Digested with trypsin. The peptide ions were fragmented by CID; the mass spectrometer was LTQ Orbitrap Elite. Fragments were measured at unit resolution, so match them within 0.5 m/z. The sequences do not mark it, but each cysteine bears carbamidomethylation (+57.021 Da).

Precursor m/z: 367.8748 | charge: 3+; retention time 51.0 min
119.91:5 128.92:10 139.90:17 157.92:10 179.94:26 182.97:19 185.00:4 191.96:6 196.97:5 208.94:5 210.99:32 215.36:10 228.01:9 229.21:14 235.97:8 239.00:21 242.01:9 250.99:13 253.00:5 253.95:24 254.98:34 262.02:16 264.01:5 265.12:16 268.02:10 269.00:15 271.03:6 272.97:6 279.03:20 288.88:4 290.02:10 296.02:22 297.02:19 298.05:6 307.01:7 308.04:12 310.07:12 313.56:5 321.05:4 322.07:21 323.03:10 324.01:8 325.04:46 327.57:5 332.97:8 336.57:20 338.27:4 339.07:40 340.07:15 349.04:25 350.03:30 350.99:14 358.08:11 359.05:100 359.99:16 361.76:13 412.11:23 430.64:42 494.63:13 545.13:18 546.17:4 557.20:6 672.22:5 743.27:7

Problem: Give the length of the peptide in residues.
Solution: Residues: 10.

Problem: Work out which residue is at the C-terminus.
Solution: Arginine [R].

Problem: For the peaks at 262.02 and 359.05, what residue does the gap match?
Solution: A gap of 97.03 fits proline (P), residue mass 97.05.

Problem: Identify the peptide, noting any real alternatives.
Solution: LKFPADAPSR (prob. 0.99)

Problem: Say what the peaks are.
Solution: 359.05 [y3]; 430.64 [y8++]; 336.57 [b6++]; 279.03 [b5++]; 545.13 [y5]; 262.02 [y2]; 359.99 [y3 isotope]; 361.76 [precursor-H2O+++]; 494.63 [y9++]; 242.01 [b2]; 743.27 [b7]; 557.20 [b5]; 272.97 [y5++]; 119.91 [Imm-F]; 672.22 [b6]; 546.17 [y5 isotope]